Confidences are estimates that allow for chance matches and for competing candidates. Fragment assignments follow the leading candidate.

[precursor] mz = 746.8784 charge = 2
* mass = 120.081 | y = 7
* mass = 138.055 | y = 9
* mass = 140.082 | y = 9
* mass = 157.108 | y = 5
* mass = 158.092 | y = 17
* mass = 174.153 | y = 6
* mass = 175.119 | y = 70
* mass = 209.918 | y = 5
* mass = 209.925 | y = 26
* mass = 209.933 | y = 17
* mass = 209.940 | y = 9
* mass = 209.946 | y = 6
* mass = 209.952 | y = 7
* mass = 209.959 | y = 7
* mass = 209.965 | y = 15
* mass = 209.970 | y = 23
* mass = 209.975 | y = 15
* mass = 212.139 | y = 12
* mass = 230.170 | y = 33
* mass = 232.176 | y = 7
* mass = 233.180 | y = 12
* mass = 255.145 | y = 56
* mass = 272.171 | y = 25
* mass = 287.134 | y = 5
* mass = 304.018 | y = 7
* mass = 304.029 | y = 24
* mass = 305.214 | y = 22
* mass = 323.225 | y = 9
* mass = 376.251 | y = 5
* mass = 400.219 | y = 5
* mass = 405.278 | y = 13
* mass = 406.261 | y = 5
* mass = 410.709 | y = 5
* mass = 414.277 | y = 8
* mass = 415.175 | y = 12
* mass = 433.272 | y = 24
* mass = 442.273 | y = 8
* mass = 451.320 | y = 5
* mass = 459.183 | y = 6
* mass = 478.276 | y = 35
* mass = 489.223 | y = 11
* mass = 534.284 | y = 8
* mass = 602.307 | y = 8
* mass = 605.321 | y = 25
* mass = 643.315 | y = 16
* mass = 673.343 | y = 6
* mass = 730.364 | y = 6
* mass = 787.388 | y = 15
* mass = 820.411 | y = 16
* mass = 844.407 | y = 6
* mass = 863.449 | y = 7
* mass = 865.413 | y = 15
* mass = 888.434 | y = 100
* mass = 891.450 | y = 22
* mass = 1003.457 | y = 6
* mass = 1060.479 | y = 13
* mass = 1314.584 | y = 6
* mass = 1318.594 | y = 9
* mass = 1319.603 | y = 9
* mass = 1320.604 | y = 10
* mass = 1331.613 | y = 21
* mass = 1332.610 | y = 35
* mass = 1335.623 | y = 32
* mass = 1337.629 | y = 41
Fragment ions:
- y1 +R, 175.119
- y2 +P, 272.171
- y4 +GC[Carbamidomethyl], 489.223
- y5 +L, 602.307
- y6 +A, 673.343
- y7 +G, 730.364
- y8 +G, 787.388
- y9 +T, 888.434
- y10 +D, 1003.457
- y11 +G, 1060.479
- b1 +[TMTpro]-Q, 433.272
- b3 +GD, 605.321
- b6 +TGG, 820.411
- b7 +A, 891.450
- y1-H2O, 157.108
- y1-NH3, 158.092
- y2-NH3, 255.145
- y3-NH3, 415.175
- a1, 405.278
- a7, 863.449
- internal-TGGA, 287.134
- whole tag, 305.214
Best candidate: [TMTpro]-QGDTGGALGC[Carbamidomethyl]PR
Certainty: 0.99
PTMs: a TMTpro tag on the N-terminus and carbamidomethylation on C10
Molecular formula: C54[13C]7H102N18[15N]2O21S
Theoretical neutral mass: 1491.7425 Da
Mass error: -0.1 ppm
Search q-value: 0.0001
Organism: Rattus norvegicus
Measured neutral mass: 1491.742 Da
Order taken from the database: G9-C10

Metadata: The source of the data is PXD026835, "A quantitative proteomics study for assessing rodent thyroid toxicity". Sample from Rattus norvegicus. Male Wistar rats were fed the direct thyroid toxicant propylthiouracil or the indirect toxicant phenytoin at two doses for 2 or 4 weeks, or 4 weeks plus 2 weeks recovery, with vehicle-diet controls, to study thyroid toxicity by multi-omics. Liver and thyroid proteomes were measured in TMTpro 16-plex mixes, each combining treatment groups, controls and a pooled reference. The runs here are the two fractions of one liver TMT mix. Enzyme: trypsin. For these measurements the instrument was Q Exactive HF and fragmentation was done by HCD.